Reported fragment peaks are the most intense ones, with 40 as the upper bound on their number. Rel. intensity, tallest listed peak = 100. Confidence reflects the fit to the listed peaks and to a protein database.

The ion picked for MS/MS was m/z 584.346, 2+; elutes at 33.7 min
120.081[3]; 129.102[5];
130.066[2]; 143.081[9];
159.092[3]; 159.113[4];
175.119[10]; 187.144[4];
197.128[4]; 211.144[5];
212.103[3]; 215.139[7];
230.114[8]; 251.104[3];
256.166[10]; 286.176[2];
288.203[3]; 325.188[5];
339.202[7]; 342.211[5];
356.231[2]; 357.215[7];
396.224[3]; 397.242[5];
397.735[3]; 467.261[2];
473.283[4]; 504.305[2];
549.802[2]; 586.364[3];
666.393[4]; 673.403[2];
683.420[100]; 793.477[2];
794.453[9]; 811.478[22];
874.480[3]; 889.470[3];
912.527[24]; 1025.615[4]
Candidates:
  AALTQPLNALR [99%]
PTMs: none; Chemical formula: C51H90N16O15; Theoretical neutral mass: 1166.6772 Da; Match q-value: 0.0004
Matched peaks: 175.119 is y1, 288.203 is y2, 473.283 is y4, 586.364 is y5, 683.420 is y6, 342.211 is y6(2+), 811.478 is y7, 912.527 is y8, 1025.615 is y9, 143.081 is b2, 256.166 is b3, 357.215 is b4, 666.393 is y6-17, 794.453 is y7-17, 504.305 is y9-18(2+), 339.202 is b4-18, 467.261 is b5-18, 187.144 is int(LT-28), 197.128 is int(LT-18), 211.144 is int(PL), 212.103 is int(TQ-18), 215.139 is int(LT), 230.114 is int(TQ), 286.176 is int(ALT), 325.188 is int(PLN), 396.224 is int(PLNA)

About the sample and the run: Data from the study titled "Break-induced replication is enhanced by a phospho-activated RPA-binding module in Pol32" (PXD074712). Species listed for the study: Escherichia coli and Saccharomyces cerevisiae. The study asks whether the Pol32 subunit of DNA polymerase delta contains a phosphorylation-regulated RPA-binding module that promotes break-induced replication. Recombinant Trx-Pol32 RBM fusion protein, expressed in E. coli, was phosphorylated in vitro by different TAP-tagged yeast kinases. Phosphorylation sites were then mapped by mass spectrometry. Experimental condition: material: recombinant Trx-Pol32 RBM (aa 248-264) fusion protein expressed in E. coli; treatment: in vitro kinase reaction with TAP-tagged Cka2. Cleavage enzyme: trypsin. Fragment spectra were generated by HCD and measured on Orbitrap Exploris 480.